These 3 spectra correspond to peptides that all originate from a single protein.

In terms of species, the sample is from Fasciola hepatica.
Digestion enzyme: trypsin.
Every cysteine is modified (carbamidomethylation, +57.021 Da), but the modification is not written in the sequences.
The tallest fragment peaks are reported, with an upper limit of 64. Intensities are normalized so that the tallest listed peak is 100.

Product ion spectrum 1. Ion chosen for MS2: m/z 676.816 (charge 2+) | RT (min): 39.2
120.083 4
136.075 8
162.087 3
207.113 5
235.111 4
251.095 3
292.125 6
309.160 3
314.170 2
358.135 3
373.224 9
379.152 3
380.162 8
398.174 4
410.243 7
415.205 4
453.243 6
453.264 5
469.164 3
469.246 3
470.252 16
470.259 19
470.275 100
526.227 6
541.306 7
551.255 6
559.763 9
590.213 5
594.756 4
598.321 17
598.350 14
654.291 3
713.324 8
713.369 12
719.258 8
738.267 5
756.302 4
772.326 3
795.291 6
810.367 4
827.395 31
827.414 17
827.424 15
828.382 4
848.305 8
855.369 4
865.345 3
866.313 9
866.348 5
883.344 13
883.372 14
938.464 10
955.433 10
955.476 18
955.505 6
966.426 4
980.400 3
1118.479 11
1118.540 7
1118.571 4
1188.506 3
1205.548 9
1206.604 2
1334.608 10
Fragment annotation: y3 373.22, y4 470.28, y5 541.31, y6 598.32, y7 713.37, y8 827.40, y9 955.48, y10 1118.54, y10^2+ 559.76, y11 1205.55, b2 235.11, b3 398.17, b4 526.23, b8 883.37, b9 980.40, y4-NH3 453.24, y8-NH3 810.37, y10-NH3^2+ 551.26, y11-NH3 1188.51, y11-NH3^2+ 594.76, b3-H2O 380.16, b6-NH3 738.27, b7-NH3 795.29, b8-H2O 865.35, b8-NH3 866.35, a2 207.11, a8 855.37, QND internal 358.14, imm(F) 120.08, imm(Y) 136.08
Sequences that fit:
1. FSYQNDGAPPTR (confidence 0.99)

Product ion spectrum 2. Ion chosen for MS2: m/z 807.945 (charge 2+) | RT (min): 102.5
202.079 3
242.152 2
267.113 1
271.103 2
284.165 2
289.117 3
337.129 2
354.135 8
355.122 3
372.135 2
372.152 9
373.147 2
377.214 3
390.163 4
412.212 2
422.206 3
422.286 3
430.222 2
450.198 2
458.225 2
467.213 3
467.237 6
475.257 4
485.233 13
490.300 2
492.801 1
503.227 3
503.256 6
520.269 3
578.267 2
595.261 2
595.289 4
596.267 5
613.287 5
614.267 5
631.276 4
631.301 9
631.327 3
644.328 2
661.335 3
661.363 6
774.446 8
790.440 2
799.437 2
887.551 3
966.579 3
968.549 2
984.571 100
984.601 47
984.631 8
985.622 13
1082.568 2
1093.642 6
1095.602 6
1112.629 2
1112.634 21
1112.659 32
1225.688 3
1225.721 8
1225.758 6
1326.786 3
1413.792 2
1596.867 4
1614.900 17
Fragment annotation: y3 377.21, y4 490.30, y6 661.36, y7 774.45, y9 984.57, y9^2+ 492.80, y10 1112.63, y11 1225.72, y12 1326.79, y13 1413.79, b2 202.08, b3 289.12, b4 390.16, b6 631.30, y6-NH3 644.33, y9-H2O 966.58, y10-NH3 1095.60, b3-H2O 271.10, b4-H2O 372.15, b5-H2O 485.23, b6-H2O 613.29, b6-NH3 614.27, prec-NH3^2+ 799.44
Sequences that fit:
1. SNSTLQPILNGLTTR (confidence 0.99)

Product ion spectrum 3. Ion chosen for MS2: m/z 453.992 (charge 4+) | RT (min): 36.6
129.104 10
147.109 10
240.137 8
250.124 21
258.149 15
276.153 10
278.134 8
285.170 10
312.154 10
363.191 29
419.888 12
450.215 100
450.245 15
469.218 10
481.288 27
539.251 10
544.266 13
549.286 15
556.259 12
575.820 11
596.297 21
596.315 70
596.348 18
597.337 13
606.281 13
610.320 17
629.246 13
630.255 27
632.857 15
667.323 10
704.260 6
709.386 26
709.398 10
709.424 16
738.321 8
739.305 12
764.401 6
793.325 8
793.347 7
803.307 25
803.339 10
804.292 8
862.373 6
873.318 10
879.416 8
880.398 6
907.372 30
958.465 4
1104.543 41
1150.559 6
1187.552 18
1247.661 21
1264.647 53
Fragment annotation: y2 276.15, y3 363.19, y4 450.22, y5 549.29, y8 879.42, y10 1104.54, b3 285.17, b5 481.29, b6 596.32, b7 709.40, b11^2+ 575.82, b12 1264.65, y1-H2O 129.10, y2-H2O 258.15, y8-NH3 862.37, y10-NH3^2+ 544.27, b12-NH3 1247.66, PVD internal 312.15
Sequences that fit:
1. GRAPVDLPKDTNVSSEK (confidence 0.99)

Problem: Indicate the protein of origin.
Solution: V-type proton ATPase subunit a (D915_005137, A0A4E0R603).

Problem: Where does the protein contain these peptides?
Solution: SNSTLQPILNGLTTR (199-213), FSYQNDGAPPTR (473-484), GRAPVDLPKDTNVSSEK (604-620).

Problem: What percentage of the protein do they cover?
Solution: That is 44 of 769 residues, so 6%.